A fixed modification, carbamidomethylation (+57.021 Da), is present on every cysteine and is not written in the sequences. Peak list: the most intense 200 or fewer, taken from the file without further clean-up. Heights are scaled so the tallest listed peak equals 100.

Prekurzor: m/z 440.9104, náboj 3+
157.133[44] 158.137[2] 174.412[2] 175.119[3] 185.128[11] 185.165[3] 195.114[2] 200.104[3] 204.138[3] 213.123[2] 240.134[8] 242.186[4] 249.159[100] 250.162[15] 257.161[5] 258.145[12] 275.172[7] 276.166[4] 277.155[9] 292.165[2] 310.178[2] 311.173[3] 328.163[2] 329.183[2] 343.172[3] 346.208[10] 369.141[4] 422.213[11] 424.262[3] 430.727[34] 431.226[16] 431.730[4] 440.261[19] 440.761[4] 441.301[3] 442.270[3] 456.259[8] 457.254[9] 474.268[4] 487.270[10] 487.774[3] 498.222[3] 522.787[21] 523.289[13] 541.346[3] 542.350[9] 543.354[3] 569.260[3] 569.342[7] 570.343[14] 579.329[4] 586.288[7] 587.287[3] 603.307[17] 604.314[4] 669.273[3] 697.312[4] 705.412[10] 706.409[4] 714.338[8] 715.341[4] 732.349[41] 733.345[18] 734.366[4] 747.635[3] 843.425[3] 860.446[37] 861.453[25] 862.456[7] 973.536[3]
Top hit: YIAIKEEQAQK
How sure: almost certain
Theoretical neutral mass: 1319.7085 Da
Explained intensity: 75%
Measured neutral mass: 1319.709 Da
Order not shown by the fragments: Q10-K11
Identified fragments:
- internal IA-CO, 157.133
- internal IA-CO isotope, 158.137
- internal IA, 185.128
- internal QA, 200.104
- internal IK, 242.186
- a2+, 249.159
- a2+ isotope, 250.162
- y2-H2O+, 257.161
- y2-NH3+, 258.145
- y2+, 275.172
- b2+, 277.155
- internal QAQ, 328.163
- y3-NH3+, 329.183
- y3+, 346.208
- y7-NH3++, 422.213
- y7++, 430.727
- y7++ isotope, 431.226
- y7++ 2nd isotope, 431.730
- y4-H2O+, 456.259
- y4+, 474.268
- y8++, 487.270
- y8++ isotope, 487.774
- y9++, 522.787
- y9++ isotope, 523.289
- y10++, 579.329
- y5-NH3+, 586.288
- y5-NH3+ isotope, 587.287
- y5+, 603.307
- y5+ isotope, 604.314
- y6-H2O+, 714.338
- y6-H2O+ isotope, 715.341
- y6+, 732.349
- y7-NH3+, 843.425
- y7+, 860.446
- y7+ isotope, 861.453
- y7+ 2nd isotope, 862.456
- y8+, 973.536

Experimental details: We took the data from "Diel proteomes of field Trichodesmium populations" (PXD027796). The sample: organism: Trichodesmium; material: colonies of mixed morphology; setting: open ocean surface, subtropical Atlantic; extract: SDS protein extract, tryptic digest. Protein cleavage by trypsin. The spectra were recorded on Q Exactive HF.